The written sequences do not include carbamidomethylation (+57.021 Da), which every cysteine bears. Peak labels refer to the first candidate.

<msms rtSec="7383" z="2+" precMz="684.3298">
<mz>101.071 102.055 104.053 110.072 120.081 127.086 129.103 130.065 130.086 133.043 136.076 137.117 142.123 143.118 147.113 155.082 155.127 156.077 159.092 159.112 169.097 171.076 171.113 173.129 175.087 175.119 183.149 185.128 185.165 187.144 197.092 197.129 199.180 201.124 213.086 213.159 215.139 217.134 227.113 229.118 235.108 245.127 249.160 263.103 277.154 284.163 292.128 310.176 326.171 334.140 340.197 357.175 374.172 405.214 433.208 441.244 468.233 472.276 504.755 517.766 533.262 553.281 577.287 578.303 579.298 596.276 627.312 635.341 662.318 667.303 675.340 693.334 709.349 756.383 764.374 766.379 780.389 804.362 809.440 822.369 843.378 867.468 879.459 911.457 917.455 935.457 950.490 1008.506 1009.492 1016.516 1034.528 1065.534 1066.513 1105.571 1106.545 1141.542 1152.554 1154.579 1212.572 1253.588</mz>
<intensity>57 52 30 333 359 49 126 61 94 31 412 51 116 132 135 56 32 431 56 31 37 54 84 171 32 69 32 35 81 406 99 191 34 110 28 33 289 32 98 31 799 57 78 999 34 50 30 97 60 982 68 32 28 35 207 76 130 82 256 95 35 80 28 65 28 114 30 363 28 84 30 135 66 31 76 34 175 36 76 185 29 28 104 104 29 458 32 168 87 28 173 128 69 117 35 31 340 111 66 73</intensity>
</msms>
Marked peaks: 156.077 y(1) +H, 227.113 y(2) +A, 340.197 y(3) +L, 441.244 y(4) +T, 578.303 y(5) +H, 693.334 y(6) +D, 822.369 y(7) +E, 935.457 y(8) +L, 468.233 y(8)++, 1034.528 y(9) +V, 517.766 y(9)++, 1105.571 y(10) +A, 553.281 y(10)++, 263.103 b(2) +DF, 334.140 b(3) +A, 433.208 b(4) +V, 675.340 b(6) +LE, 1141.542 b(10), 1212.572 b(11) +A, 804.362 y(7)-H2O, 917.455 y(8)-H2O, 1016.516 y(9)-H2O, 235.108 a(2), 405.214 a(4), 143.118 AV-CO internal, 171.113 AV internal, 185.128 LA internal, 185.165 VL-CO internal, 187.144 TL-CO internal, 197.129 TL-H2O internal, 213.159 VL internal, 215.139 TL internal, 102.055 immonium E, 110.072 immonium H, 120.081 immonium F
Best match: DFAVLEDHTLAH [90%]
Elemental formula: C61H90N16O20
Theoretical neutral mass: 1366.6517 Da
Intensity explained: 58%
Cleavages seen: 10 of 11
From protein: Coiled-coil domain-containing protein 50 (CCDC50, Q8IVM0)
Species: Homo sapiens
Stretches of unproven order: D1-F2

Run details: Taxon: Homo sapiens. Conditions of this sample: material: formalin-fixed paraffin-embedded tumor tissue; clinical group: diffuse large B-cell lymphoma; mixed: patient tumor and super-SILAC cell line standard; extract: tryptic peptides, strong anion exchange fractionation. Tandem mass spectra were obtained by HCD.